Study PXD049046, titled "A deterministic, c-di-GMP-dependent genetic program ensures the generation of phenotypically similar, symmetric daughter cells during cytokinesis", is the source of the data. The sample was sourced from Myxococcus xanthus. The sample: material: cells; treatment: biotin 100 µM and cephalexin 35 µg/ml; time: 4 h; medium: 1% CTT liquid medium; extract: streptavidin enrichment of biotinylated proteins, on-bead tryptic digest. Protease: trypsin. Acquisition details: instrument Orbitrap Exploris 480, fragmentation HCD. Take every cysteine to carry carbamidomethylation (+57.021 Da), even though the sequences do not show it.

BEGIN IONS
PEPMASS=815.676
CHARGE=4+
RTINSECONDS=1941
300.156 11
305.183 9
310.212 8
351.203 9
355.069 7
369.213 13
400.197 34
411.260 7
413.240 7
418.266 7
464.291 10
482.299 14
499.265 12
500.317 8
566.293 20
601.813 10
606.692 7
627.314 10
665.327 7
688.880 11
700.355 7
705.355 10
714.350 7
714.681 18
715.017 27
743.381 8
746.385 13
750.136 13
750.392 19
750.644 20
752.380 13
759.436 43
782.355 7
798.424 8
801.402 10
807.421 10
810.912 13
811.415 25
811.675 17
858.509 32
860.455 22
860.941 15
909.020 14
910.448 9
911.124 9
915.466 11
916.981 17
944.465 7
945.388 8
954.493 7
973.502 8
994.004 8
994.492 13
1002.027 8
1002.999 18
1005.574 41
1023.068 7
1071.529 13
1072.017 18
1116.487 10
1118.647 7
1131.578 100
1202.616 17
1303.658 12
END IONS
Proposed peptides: {"VYHVQTEDSGVNNPHIITHLFVGGNILASK": 0.90}
PTMs: none
Monoisotopic mass: 3258.6786 Da
Precursor neutral mass: 3258.675 Da
Ion assignments: 305.18 (y3+), 400.20 (b3+), 418.27 (y4+), 499.27 (b4+), 627.31 (b5+), 714.68 (b19+++), 715.02 (b19+++ 13C), 752.38 (b20+++), 759.44 (y8+), 801.40 (b21+++), 811.42 (precursor-NH3++++), 858.51 (y9+), 909.02 (y17++), 910.45 (b25+++), 994.00 (b18-H2O++), 994.49 (b18-NH3++), 1003.00 (b18++), 1005.57 (y10+), 1023.07 (y19++), 1071.53 (b19++), 1116.49 (b10+), 1118.65 (y11+)
Probably mixed in: LTLTAPFNDLAAVER/2 at m/z 815.94, with 973.50 (b9+), 1131.58 (y10+), 1202.62 (y11+), 1303.66 (y12+)